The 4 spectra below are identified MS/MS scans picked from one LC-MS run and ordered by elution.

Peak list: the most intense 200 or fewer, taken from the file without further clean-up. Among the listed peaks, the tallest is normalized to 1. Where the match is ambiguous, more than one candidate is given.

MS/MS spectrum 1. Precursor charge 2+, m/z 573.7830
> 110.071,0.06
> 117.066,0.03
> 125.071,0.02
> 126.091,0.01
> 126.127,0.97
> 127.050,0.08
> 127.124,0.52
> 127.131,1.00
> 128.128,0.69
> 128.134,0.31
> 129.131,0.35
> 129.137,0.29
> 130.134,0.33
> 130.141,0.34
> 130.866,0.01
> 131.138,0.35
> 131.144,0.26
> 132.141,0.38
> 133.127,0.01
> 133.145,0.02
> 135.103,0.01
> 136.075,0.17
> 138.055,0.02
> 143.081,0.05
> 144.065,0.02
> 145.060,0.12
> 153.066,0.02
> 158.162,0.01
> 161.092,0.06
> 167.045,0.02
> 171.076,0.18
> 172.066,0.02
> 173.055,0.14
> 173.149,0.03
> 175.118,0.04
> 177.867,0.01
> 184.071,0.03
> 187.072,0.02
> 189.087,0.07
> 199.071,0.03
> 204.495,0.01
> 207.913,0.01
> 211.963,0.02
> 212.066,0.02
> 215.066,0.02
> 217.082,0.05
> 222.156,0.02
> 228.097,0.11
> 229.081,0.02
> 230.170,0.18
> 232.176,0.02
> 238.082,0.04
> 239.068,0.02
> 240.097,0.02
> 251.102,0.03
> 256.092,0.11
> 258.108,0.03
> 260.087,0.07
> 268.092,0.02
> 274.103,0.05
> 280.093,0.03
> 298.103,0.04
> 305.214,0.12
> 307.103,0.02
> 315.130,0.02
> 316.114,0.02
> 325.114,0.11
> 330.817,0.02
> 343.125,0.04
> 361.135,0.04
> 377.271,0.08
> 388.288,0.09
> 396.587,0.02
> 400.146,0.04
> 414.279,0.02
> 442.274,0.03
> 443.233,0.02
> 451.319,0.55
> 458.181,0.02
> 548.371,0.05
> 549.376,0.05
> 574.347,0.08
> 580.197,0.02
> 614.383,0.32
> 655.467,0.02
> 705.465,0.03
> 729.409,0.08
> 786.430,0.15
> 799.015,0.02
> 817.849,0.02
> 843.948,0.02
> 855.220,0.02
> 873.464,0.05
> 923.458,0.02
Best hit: GDTSGDYK[TMTpro] (0.99)
Protein: Annexin A5 (Anxa5, P48036)
Order not shown by the fragments: G1-D2
Fragment annotation: [(127.131, "reporter"), (126.127, "reporter"), (128.128, "reporter"), (451.319, "y1"), (127.124, "reporter"), (132.141, "reporter"), (131.138, "reporter"), (129.131, "reporter"), (130.141, "reporter"), (130.134, "reporter"), (614.383, "y2"), (128.134, "reporter"), (129.137, "reporter"), (131.144, "reporter"), (171.076, "int(TS-H2O)"), (136.075, "imm. Y"), (786.430, "y4"), (173.055, "b2"), (305.214, "intact tag"), (145.060, "a2"), (256.092, "b3-H2O"), (729.409, "y3"), (189.087, "int(TS)"), (260.087, "int(SGD)"), (161.092, "int(TS-CO)"), (873.464, "y5"), (274.103, "b3"), (217.082, "int(DT)"), (343.125, "b4-H2O"), (361.135, "b4"), (400.146, "b5-H2O"), (199.071, "int(DT-H2O)"), (133.145, "reporter")]

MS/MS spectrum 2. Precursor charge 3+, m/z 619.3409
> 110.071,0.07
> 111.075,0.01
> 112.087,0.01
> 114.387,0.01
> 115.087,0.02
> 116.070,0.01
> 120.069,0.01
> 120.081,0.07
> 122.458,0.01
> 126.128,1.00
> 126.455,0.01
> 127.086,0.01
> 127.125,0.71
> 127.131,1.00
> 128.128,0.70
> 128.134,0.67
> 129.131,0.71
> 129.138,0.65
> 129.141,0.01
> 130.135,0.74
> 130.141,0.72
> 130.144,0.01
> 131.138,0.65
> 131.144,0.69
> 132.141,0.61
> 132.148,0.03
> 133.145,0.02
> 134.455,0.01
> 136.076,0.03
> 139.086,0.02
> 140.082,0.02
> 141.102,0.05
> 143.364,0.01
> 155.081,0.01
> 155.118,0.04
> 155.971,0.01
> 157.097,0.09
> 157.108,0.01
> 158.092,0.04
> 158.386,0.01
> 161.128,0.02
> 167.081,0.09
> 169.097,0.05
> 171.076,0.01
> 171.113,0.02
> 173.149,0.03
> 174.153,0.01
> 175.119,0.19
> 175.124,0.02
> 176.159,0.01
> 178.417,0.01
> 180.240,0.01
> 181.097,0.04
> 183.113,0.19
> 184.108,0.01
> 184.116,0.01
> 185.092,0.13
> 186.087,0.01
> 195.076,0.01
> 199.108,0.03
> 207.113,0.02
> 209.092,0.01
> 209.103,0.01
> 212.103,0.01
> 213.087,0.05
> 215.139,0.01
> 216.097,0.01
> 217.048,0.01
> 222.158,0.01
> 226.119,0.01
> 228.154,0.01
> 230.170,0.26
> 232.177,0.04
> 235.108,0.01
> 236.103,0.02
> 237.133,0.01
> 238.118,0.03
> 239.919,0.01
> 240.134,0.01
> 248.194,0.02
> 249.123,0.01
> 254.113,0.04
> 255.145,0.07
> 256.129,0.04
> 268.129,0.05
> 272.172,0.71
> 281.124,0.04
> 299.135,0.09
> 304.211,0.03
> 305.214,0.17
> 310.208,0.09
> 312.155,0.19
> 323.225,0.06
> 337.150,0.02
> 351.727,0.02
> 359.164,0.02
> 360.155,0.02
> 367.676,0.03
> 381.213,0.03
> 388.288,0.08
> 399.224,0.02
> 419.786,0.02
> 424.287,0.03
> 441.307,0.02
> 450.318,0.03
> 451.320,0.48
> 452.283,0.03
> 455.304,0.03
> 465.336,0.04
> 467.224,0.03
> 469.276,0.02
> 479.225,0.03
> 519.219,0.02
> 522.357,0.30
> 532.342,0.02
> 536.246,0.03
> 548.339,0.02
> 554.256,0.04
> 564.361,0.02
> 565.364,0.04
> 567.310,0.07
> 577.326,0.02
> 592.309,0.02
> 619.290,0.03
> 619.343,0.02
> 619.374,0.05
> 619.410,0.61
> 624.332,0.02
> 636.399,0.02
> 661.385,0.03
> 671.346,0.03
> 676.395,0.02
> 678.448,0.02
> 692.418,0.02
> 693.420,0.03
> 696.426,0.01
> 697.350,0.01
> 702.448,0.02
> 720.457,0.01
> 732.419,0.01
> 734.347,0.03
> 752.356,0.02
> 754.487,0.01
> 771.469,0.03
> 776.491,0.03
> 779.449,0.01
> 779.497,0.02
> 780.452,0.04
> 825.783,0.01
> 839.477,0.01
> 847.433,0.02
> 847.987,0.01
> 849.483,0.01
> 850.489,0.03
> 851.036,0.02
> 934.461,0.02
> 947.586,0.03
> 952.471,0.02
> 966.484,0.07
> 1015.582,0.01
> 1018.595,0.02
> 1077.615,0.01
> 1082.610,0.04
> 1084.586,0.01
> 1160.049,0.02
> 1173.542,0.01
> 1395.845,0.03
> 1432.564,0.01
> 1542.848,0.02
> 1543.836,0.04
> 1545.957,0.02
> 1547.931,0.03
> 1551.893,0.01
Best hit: SPAPSNPTLSPSTPAK[TMTpro] (0.99)
Protein: Myb-binding protein 1A (Mybbp1a, Q7TPV4)
Order not shown by the fragments: S1-P2, P4-N6, P7-T8, L9-S10, P11-S12
Fragment annotation: [(127.131, "reporter"), (126.128, "reporter"), (130.135, "reporter"), (130.141, "reporter"), (127.125, "reporter"), (129.131, "reporter"), (128.128, "reporter"), (131.144, "reporter"), (128.134, "reporter"), (131.138, "reporter"), (129.138, "reporter"), (132.141, "reporter"), (451.320, "y1"), (522.357, "y2"), (305.214, "intact tag"), (185.092, "b2"), (310.208, "y3(2+)"), (167.081, "b2-H2O"), (157.097, "a2"), (299.135, "int(PSN)"), (256.129, "b3"), (554.256, "b6"), (281.124, "int(PSN-H2O)"), (734.347, "b8-H2O"), (536.246, "b6-H2O"), (132.148, "reporter"), (238.118, "b3-H2O"), (467.224, "int(PAPSN)"), (399.224, "int(PTLS)"), (934.461, "b10-H2O"), (619.343, "parent(3+)"), (752.356, "b8"), (952.471, "b10"), (847.433, "b9-H2O"), (702.448, "y4-H2O"), (351.727, "y4-H2O(2+)"), (133.145, "reporter"), (130.144, "reporter"), (129.141, "reporter"), (720.457, "y4")]

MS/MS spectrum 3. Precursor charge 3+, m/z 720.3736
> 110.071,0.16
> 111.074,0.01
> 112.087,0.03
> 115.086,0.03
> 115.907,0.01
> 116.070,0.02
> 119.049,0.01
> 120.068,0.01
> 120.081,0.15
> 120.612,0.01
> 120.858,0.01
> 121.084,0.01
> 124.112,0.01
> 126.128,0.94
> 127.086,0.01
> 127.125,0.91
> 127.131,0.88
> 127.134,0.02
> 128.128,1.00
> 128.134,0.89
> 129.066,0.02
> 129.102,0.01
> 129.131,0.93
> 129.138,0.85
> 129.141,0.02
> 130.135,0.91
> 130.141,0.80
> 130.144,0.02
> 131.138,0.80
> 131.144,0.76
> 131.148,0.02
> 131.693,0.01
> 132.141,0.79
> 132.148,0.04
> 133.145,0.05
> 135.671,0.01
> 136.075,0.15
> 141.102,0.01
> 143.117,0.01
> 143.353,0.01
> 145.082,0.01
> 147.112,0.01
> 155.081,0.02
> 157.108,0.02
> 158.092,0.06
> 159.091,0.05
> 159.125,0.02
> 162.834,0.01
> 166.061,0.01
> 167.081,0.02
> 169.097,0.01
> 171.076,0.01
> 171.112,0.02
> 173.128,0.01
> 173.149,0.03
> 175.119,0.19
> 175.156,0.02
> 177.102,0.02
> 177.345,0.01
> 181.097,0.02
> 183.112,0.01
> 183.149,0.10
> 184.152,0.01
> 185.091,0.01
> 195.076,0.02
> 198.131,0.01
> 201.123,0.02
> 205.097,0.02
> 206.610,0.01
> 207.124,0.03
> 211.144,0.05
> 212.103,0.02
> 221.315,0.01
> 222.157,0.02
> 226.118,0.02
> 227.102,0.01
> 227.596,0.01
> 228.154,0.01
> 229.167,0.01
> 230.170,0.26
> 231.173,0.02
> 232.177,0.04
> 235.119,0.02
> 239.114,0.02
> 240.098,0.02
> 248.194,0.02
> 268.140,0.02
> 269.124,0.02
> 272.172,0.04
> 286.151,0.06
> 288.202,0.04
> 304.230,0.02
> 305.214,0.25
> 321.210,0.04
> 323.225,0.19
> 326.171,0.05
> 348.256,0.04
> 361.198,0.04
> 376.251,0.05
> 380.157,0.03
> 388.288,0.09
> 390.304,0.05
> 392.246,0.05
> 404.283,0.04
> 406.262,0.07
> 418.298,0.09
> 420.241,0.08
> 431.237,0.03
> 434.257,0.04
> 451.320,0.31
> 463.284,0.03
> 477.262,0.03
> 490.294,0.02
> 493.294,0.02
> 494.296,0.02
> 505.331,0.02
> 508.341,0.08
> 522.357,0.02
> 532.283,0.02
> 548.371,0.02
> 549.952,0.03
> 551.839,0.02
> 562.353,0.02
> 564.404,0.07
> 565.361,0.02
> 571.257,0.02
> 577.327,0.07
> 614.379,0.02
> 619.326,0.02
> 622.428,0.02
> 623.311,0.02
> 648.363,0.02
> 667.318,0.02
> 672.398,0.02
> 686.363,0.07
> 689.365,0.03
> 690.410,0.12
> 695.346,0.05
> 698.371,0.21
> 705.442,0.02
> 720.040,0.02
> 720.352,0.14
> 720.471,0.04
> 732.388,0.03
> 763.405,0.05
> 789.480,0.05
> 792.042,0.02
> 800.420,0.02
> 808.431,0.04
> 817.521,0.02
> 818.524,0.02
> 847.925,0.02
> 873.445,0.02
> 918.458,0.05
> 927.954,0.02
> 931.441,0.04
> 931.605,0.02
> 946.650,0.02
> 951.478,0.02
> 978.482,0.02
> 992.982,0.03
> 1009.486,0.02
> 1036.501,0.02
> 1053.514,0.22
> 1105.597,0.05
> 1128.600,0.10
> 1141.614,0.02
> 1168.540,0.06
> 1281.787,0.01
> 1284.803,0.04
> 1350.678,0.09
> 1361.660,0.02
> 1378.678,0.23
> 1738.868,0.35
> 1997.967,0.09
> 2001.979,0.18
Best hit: [TMTpro]-N[Deamidated]GFRPLDMNLYTQQR with an M+1 precursor (0.90)
Protein: La-related protein 4B (Larp4b, Q6A0A2)
Order not shown by the fragments: F3-R4, P5-L6, M8-N9
Fragment annotation: [(128.128, "reporter"), (126.128, "reporter"), (129.131, "reporter"), (130.135, "reporter"), (127.125, "reporter"), (128.134, "reporter"), (127.131, "reporter"), (129.138, "reporter"), (131.138, "reporter"), (130.141, "reporter"), (132.141, "reporter"), (131.144, "reporter"), (1738.868, "y14"), (305.214, "intact tag"), (1378.678, "y11"), (1053.514, "y8"), (175.119, "y1"), (120.081, "imm. F"), (136.075, "imm. Y"), (1350.678, "b9"), (420.241, "b1"), (286.151, "y2-NH3"), (1168.540, "y9"), (158.092, "y1-NH3"), (392.246, "a1"), (763.405, "b4-NH3"), (695.346, "y5"), (1105.597, "b7"), (326.171, "int(PLD)"), (133.145, "reporter"), (132.148, "reporter"), (361.198, "int(GFR)"), (808.431, "y6"), (477.262, "b2"), (431.237, "y3"), (112.087, "imm. R-NH3"), (732.388, "b10(2+)"), (532.283, "y4"), (129.141, "reporter"), (1361.660, "y11-NH3"), (127.134, "reporter"), (131.148, "reporter"), (720.040, "parent(3+)"), (130.144, "reporter"), (157.108, "y1-H2O"), (571.257, "int(PLDMN)"), (121.084, "imm. F M+1")]

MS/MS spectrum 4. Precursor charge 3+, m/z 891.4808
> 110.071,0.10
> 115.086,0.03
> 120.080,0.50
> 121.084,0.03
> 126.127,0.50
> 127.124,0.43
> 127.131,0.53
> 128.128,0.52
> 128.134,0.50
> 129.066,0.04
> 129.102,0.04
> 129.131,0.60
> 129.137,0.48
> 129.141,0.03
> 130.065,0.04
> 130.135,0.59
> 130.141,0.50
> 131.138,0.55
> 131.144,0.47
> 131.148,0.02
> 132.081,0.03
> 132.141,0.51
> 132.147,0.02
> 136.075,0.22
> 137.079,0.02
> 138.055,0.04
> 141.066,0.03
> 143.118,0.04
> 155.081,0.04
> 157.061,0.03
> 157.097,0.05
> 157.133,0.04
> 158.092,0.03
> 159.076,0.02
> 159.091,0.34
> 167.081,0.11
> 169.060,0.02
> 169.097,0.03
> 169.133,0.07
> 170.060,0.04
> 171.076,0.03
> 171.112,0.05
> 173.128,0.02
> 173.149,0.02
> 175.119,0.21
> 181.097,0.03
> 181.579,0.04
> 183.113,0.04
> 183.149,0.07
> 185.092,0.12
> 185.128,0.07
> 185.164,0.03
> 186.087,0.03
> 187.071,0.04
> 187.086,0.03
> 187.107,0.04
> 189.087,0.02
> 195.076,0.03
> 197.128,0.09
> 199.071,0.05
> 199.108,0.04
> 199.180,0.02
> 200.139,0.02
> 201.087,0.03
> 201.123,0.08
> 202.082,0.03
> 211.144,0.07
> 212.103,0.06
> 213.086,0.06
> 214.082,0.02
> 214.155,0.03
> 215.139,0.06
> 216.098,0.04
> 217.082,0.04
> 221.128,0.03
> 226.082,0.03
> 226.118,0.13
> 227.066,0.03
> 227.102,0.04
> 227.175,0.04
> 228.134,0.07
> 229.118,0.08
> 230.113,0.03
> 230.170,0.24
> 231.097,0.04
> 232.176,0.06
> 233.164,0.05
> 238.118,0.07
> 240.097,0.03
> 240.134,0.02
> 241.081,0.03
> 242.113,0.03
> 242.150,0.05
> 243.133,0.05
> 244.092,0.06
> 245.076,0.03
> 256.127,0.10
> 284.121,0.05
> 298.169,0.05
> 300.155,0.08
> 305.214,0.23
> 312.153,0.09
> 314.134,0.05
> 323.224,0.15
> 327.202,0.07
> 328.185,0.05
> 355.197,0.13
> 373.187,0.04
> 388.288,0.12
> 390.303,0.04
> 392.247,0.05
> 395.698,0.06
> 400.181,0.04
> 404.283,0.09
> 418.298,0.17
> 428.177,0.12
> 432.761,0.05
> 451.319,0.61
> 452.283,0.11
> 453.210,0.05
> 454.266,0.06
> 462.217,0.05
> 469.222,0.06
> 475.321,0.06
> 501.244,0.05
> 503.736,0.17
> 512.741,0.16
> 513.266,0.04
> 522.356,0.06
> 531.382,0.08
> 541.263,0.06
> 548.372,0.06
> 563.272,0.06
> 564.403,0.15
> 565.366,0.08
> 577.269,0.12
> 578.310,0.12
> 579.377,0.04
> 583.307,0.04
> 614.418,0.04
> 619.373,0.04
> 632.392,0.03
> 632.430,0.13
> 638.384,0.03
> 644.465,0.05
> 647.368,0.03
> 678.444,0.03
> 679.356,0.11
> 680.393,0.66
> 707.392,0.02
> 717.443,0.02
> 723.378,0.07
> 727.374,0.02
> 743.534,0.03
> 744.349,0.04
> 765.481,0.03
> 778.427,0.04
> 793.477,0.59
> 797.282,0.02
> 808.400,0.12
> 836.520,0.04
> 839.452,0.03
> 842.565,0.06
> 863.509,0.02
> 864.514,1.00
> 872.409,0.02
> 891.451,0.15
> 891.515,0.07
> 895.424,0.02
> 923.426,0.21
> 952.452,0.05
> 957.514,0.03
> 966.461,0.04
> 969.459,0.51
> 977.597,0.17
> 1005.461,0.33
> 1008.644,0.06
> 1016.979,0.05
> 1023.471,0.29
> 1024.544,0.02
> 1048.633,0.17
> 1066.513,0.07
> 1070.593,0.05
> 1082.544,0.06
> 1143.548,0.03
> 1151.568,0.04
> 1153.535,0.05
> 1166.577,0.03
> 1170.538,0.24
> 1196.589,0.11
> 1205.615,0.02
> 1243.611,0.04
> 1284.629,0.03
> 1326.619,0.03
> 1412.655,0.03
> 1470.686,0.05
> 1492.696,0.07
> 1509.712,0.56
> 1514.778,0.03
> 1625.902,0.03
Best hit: [TMTpro]-FLDLALALPSENLPQFQMYR with an M+2 precursor (0.99)
Protein: Protein DOP1A (Dop1a, Q8BL99)
Order not shown by the fragments: S10-E11, F16-Q17, M18-Y19
Fragment annotation: [(864.514, "b5"), (680.393, "b3"), (129.131, "reporter"), (130.135, "reporter"), (793.477, "b4"), (1509.712, "y12"), (131.138, "reporter"), (127.131, "reporter"), (128.128, "reporter"), (969.459, "y7"), (132.141, "reporter"), (130.141, "reporter"), (126.127, "reporter"), (120.080, "imm. F"), (128.134, "reporter"), (129.137, "reporter"), (131.144, "reporter"), (127.124, "reporter"), (305.214, "intact tag"), (136.075, "imm. Y"), (175.119, "y1"), (977.597, "b6"), (1048.633, "b7"), (428.177, "int(PSEN)"), (1196.589, "y9"), (452.283, "b1"), (565.366, "b2"), (300.155, "int(DLA)"), (1492.696, "y12-NH3"), (541.263, "int(PSENL)"), (469.222, "y3"), (1082.544, "y8"), (501.244, "int(PQFQ)"), (314.134, "int(PSE)"), (744.349, "y5"), (373.187, "int(PQF)"), (836.520, "a5"), (1412.655, "y11"), (158.092, "y1-NH3"), (121.084, "imm. F M+1"), (765.481, "a4"), (129.141, "reporter"), (132.147, "reporter"), (131.148, "reporter"), (872.409, "y6"), (137.079, "imm. Y M+1")]

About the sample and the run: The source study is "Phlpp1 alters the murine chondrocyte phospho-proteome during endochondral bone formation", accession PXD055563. Origin (species): Mus musculus. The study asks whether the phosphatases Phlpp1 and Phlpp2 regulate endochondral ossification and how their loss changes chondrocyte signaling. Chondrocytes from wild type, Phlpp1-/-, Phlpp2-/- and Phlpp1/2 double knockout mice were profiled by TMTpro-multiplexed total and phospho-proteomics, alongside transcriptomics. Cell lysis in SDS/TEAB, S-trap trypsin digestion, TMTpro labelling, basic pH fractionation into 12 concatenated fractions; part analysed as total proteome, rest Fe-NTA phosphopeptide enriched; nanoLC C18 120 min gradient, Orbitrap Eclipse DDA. Conditions of this sample: material: chondrocytes; extract: total protein (unenriched); fraction: 08. Digestion: trypsin.